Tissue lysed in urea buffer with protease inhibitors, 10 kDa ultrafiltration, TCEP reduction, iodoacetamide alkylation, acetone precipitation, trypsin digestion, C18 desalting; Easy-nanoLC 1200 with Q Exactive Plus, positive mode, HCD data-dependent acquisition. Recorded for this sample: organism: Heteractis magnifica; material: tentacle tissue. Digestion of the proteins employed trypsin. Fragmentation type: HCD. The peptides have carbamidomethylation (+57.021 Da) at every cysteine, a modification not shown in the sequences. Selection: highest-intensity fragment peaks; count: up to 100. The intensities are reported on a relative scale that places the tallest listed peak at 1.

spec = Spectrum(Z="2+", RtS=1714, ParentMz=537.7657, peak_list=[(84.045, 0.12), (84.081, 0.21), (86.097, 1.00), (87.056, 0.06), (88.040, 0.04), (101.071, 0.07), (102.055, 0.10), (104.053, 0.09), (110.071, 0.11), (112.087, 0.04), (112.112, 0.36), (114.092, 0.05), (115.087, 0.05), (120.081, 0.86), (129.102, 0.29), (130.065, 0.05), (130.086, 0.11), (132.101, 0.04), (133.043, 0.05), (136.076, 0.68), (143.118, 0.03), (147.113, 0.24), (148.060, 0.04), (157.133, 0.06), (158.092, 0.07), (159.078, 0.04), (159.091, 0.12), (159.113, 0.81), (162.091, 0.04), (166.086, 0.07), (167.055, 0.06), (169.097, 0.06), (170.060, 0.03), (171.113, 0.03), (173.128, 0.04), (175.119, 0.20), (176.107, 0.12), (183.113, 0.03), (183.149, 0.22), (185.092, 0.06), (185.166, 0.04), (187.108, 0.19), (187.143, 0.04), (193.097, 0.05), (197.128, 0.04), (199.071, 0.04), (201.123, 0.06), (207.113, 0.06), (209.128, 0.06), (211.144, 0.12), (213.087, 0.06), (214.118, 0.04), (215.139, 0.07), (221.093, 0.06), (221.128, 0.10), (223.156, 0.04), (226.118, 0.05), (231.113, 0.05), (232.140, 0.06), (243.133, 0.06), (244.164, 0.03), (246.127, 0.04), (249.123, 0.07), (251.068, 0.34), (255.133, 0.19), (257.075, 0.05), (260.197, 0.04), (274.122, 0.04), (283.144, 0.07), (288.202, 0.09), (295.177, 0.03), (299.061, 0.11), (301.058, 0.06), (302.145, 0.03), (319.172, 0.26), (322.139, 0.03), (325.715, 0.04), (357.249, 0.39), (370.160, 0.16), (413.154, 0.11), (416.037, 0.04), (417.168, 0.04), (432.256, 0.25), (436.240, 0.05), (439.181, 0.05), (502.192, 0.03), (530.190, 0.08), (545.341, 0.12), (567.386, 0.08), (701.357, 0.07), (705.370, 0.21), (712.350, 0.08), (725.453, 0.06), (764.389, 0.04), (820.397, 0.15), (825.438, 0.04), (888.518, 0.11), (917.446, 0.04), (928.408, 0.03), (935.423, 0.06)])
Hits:
* (+26)-VEDCLREK [fairly confident, 90%]
Calculated monoisotopic mass: 1073.5175 Da | Intensity explained: 29% | Order taken from the database: V1-E2, R6-E7
Fragment ions:
  86.097 immonium L/I
  129.102 y1-H2O
  432.256 y3
  147.113 y1
  705.370 y5
  84.081 immonium K-NH3
  255.133 b2
  370.160 b3
  820.397 y6
  84.045 immonium E-H2O
  545.341 y4
  130.086 y1-NH3
  102.055 immonium E
  530.190 b4
  133.043 immonium C(cam)
  88.040 immonium D
  112.087 immonium R-NH3
  502.192 a4